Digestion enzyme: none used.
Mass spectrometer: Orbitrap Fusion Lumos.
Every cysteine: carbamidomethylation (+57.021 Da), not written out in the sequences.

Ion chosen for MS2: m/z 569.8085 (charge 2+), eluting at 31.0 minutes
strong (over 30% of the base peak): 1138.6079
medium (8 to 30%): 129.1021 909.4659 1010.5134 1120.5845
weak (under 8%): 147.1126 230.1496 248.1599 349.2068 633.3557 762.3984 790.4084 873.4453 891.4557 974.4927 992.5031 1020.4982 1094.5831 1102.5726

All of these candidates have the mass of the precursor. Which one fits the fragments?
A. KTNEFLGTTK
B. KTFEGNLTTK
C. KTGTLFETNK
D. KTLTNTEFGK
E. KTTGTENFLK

The peptide is KTFEGNLTTK (B).

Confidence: 99%
Peak labels: y1-H2O at 129.10, y1 at 147.11, b2 at 230.15, y2 at 248.16, y3 at 349.21, y6 at 633.36, y7 at 762.40, b7 at 790.41, b8-H2O at 873.45, b8 at 891.46, y8 at 909.47, b9-H2O at 974.49, b9 at 992.50, y9 at 1010.51, prec at 1138.61